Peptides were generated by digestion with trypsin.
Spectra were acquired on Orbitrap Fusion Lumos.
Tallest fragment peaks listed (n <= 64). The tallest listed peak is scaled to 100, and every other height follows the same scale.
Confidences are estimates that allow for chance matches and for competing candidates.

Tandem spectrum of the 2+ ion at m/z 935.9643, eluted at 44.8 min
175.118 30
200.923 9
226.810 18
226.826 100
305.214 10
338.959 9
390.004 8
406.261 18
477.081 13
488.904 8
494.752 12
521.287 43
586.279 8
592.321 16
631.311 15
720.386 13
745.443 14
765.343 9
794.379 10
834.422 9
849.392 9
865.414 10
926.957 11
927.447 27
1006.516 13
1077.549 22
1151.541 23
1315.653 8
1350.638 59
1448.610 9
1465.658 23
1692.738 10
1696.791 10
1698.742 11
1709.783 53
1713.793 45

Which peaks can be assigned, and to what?
175.12 y1 +R, 631.31 y6, 794.38 y7 +Y, 865.41 y8 +A, 1151.54 y11 +NTA, 1350.64 y13 +AQ, 1465.66 y14 +D, 406.26 b1 +[TMTpro]-T, 521.29 b2 +D, 592.32 b3 +A, 720.39 b4 +Q, 834.42 b5 +N, 1006.52 b7 +TA, 1077.55 b8 +A, 1696.79 b14, 926.96 precursor-H2O^2+, 927.45 precursor-NH3^2+, 305.21 intact tag

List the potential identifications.
[TMTpro]-TDAQNTAAYIGNGDR 99%

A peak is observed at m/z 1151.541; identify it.
m/z 1151.541 is assigned as y11, that is, the last 11 residues (NTAAYIGNGDR), charge 1+.

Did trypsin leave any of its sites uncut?
No missed cleavages.

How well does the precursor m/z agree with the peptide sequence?
Calculation gives m/z 935.9644, hence an error of -0.1 ppm.

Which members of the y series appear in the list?
y1, y6, y7, y8, y11, y13 and y14.